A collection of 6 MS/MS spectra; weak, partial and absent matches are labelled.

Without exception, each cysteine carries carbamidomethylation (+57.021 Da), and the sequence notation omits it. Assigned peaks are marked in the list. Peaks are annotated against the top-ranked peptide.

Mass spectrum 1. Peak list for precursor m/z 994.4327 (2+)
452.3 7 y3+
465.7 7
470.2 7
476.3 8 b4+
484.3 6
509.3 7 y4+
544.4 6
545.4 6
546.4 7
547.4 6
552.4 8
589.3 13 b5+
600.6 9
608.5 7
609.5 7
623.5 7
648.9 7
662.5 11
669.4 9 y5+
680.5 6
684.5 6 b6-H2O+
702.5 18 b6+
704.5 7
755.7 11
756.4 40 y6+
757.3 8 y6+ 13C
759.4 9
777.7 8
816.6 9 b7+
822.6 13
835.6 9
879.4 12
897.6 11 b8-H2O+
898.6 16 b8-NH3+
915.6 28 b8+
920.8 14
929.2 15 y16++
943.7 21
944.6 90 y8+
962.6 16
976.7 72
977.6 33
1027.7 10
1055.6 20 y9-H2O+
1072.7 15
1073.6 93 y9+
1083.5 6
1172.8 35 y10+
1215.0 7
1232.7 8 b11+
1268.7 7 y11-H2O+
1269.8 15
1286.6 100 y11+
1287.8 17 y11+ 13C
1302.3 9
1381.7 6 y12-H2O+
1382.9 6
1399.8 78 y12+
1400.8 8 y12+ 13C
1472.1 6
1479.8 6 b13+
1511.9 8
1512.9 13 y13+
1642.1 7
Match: MSQEILNVEGMSCGHCK[Label:13C(6)15N(2)]
Probability correct: 0.99
Modifications: a heavy SILAC label on K17 | Chemical formula: C72[13C]6H130N22[15N]2O28S4 | Monoisotopic mass: 1986.8511 Da | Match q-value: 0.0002 | From protein: Copper chaperone CopZ (copZ, A6QK48) | Observed mass: 1986.851 Da | Stretches of unproven order: S2-E4, G10-M11, H15-K17

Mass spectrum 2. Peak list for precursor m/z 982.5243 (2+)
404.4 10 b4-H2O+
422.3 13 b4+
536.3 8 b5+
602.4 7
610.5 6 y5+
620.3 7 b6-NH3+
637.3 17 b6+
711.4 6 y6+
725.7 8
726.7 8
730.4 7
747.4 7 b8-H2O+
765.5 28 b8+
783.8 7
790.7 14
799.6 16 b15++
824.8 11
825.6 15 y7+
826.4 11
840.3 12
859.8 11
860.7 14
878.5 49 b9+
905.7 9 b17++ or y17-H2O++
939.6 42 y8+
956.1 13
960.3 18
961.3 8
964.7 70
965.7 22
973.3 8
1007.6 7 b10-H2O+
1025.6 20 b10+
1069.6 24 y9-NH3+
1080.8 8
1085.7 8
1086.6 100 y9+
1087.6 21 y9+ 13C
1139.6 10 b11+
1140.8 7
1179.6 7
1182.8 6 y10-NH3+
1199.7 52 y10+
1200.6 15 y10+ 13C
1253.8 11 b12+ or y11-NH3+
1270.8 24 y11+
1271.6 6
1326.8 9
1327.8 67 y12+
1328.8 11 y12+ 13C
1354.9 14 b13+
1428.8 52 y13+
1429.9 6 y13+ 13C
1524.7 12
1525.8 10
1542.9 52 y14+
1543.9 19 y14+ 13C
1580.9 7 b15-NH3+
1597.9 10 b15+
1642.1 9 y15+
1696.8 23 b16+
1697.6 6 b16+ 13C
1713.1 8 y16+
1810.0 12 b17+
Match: K[Label:13C(6)15N(2)]DAVNTGAIFNNTNEVLK[Label:13C(6)15N(2)]
Probability correct: 0.99
Modifications: a heavy SILAC label on K1 and a heavy SILAC label on K18 | Chemical formula: C72[13C]12H138N20[15N]4O29 | Monoisotopic mass: 1963.0346 Da | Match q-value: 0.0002 | Observed mass: 1963.034 Da | Stretches of unproven order: K1-D2, N14-E15

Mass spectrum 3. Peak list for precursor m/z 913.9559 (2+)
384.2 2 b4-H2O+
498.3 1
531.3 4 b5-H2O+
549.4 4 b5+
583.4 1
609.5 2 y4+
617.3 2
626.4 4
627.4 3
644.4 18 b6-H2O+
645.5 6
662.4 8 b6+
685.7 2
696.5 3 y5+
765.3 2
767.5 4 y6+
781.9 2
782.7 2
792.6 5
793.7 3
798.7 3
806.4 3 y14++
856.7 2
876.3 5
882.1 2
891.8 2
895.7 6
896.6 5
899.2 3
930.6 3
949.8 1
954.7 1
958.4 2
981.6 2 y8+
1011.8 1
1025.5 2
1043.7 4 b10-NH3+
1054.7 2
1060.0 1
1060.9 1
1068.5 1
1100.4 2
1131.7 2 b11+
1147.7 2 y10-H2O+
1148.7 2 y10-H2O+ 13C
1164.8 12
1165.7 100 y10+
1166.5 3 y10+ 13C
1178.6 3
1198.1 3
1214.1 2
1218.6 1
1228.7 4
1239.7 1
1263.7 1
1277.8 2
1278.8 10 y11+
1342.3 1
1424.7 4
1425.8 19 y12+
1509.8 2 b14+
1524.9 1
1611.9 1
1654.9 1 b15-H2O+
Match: NTSVFIPSDVASYQYK[Label:13C(6)15N(2)]
Probability correct: 0.99
Modifications: a heavy SILAC label on K16 | Chemical formula: C77[13C]6H123N17[15N]2O27 | Monoisotopic mass: 1825.8978 Da | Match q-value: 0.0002 | From protein: 3'-5' exonuclease DinG (dinG, Q99U34) | Observed mass: 1825.897 Da | Stretches of unproven order: N1-T2, S3-V4, P7-S8, D9-V10, Y13-Q14, Y15-K16

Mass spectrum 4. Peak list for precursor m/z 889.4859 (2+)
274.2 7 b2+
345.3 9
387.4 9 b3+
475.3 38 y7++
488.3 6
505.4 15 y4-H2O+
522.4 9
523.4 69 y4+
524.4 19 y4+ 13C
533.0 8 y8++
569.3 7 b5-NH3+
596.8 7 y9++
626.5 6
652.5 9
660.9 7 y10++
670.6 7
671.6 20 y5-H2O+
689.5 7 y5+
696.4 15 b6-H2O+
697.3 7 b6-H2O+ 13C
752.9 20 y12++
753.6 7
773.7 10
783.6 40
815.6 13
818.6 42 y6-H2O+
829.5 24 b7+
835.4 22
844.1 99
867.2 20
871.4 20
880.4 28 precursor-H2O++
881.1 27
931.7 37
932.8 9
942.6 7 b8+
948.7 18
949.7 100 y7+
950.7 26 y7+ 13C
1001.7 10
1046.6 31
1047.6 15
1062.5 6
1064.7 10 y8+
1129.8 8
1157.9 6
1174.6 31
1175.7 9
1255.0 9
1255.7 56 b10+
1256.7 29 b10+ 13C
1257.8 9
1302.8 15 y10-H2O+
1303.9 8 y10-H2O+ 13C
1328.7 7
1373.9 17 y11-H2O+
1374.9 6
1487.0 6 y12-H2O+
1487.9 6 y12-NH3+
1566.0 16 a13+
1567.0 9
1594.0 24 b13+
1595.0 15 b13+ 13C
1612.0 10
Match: LCLAQQDIFR[Label:13C(6)15N(4)]PQLR[Label:13C(6)15N(4)]
Probability correct: 0.99
Modifications: a heavy SILAC label on R10 and a heavy SILAC label on R14 | Chemical formula: C65[13C]12H128N16[15N]8O21S | Monoisotopic mass: 1776.9572 Da | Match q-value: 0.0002 | Observed mass: 1776.957 Da | Stretches of unproven order: L1-C2, P11-L13

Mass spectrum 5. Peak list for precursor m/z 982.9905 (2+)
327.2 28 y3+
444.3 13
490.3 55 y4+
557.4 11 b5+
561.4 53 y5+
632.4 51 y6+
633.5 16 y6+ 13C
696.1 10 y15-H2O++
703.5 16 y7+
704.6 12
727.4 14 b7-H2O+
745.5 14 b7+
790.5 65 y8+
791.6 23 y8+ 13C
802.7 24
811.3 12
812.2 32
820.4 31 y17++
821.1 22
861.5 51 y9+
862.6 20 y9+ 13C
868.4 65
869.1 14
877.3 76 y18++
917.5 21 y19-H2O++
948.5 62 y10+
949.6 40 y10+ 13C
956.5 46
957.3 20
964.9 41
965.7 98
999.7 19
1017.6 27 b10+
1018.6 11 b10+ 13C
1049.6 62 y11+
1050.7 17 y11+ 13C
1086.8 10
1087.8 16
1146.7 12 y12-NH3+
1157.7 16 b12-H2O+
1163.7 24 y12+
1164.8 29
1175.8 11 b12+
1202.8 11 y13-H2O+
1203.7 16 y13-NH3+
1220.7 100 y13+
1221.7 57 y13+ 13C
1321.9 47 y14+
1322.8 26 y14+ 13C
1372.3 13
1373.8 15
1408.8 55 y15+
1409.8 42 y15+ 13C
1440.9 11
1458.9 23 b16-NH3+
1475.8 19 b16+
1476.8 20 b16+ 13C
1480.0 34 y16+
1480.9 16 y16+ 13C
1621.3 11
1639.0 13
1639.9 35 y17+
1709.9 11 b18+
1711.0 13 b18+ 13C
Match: IVICASTGNTSASAAAYAAR[Label:13C(6)15N(4)]
Probability correct: 0.99
Modifications: a heavy SILAC label on R20 | Chemical formula: C75[13C]6H135N21[15N]4O29S | Monoisotopic mass: 1963.9661 Da | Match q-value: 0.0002 | From protein: Threonine synthase (thrC, A0A0H3KG89) | Observed mass: 1963.966 Da | Stretches of unproven order: I1-V2, A19-R20

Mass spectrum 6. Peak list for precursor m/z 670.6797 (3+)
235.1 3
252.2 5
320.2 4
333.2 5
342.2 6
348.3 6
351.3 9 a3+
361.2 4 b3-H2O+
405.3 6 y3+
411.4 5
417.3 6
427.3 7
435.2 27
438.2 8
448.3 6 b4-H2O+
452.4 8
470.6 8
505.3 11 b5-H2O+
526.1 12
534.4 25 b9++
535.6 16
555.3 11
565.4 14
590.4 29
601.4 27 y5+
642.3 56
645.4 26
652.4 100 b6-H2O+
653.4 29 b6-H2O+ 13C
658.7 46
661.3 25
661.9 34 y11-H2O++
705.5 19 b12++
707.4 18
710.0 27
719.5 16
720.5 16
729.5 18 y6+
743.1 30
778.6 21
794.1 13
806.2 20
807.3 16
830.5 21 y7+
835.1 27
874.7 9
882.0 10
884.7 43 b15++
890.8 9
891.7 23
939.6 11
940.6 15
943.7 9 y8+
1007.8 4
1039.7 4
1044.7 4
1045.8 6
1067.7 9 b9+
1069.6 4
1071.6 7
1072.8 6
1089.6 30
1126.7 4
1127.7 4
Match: K[Label:13C(6)15N(2)]IESGM[Oxidation]SYFITQPVYSK[Label:13C(6)15N(2)]
Probability correct: 0.55
Observed mass: 2009.017 Da

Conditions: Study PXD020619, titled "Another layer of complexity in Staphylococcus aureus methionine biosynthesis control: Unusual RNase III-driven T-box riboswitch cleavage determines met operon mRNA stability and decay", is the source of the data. Sample: Staphylococcus aureus subsp. aureus str. Newman. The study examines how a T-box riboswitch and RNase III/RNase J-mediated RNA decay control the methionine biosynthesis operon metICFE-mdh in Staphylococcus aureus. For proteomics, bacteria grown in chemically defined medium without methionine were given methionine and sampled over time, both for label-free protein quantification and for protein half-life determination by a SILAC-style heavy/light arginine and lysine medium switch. Glass-bead lysis, TCEP reduction, iodoacetamide alkylation, tryptic in-solution digest, C18 ZipTip desalting; nanoLC (20 cm C18, 180 min acetonitrile gradient) on Orbitrap Elite/Velos Pro, full scan at 60,000 resolution, top-20 CID MS/MS in ion trap. The digestion used trypsin. Fragment tolerance: 0.5 m/z.